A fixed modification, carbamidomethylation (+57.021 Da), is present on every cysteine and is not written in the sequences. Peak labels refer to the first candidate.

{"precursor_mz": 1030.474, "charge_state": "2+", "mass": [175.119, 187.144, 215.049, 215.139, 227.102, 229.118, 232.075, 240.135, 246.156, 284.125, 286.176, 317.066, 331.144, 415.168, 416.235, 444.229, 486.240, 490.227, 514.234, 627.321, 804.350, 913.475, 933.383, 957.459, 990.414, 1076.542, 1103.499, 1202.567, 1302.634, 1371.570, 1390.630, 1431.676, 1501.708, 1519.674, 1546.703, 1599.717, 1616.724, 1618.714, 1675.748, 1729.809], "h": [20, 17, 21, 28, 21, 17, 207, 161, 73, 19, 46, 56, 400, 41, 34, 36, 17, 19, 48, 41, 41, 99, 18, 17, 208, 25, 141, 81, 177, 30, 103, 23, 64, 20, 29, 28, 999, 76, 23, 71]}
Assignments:
m/z 175.12: y1
m/z 246.16: y2
m/z 490.23: y4
m/z 804.35: y7
m/z 990.41: y9
m/z 1103.50: y10
m/z 1202.57: y11
m/z 1390.63: y13
m/z 1519.67: y14
m/z 1616.72: y15
m/z 1729.81: y16
m/z 232.08: b2
m/z 331.14: b3
m/z 444.23: b4
m/z 957.46: b9
m/z 416.24: a4
m/z 227.10: PE internal
m/z 284.13: PEG internal
m/z 415.17: PEGM internal
m/z 514.23: PEGMV internal
m/z 627.32: PEGMVI internal
Proposed sequence: ACVIPEGMVIGENAEEDAR
ID confidence: near certain
Alternative assignments: none
Elemental formula: C84H138N24O32S2
Monoisotopic mass: 2058.9350 Da
Cleavages seen: 12 of 18
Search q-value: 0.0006
Precursor neutral mass: 2058.933 Da

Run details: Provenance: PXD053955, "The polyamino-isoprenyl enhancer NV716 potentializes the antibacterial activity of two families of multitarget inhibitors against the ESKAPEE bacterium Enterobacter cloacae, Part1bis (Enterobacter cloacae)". The sample was obtained from Enterobacter cloacae. Conditions of this sample: strain: ATCC 23355; material: cell lysate; extract: streptavidin enrichment of click-labelled proteins. Cleaved with trypsin. Acquisition was done on Q Exactive Plus. Charge deconvolution was applied to those fragments whose charge was readable.